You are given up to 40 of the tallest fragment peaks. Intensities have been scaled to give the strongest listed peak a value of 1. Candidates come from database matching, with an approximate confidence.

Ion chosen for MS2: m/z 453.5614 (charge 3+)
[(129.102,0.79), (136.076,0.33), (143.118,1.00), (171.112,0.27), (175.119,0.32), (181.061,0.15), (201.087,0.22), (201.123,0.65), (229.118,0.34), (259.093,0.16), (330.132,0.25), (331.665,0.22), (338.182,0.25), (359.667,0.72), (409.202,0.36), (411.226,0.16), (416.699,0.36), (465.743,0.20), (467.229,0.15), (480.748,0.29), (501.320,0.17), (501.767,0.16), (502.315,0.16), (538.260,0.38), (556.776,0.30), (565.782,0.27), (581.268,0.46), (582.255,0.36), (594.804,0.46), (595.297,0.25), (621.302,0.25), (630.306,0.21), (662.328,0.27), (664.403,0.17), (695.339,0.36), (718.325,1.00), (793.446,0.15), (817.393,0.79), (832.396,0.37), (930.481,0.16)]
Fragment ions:
ion	m/z
imm Y	136.08
y(1)+	175.12
int EA	201.09
a(2)+	201.12
b(2)+	229.12
int EE	259.09
int EEA	330.13
y(2)+	338.18
y(5)++	359.67
y(6)++	409.20
y(7)++	465.74
y(9)-H2O++	556.78
y(9)++	565.78
y(4)+	581.27
y(10)-H2O++	621.30
y(10)++	630.31
y(5)+	718.33
y(6)+	817.39
y(7)+	930.48
Call: VEEAIVHENYR
Estimated confidence: 99%
Molecular formula: C59H91N17O20; Monoisotopic mass: 1357.6626 Da; Share of listed intensity explained: 52%; Cleavages seen: 8 of 10; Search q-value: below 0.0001; Order taken from the database: E3-A4, E8-N9

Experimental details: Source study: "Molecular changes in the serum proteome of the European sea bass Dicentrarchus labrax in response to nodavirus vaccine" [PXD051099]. Species of origin: Dicentrarchus labrax. Sample details: material: blood serum. Protease for the digest: trypsin. MS instrument: Orbitrap Exploris 480.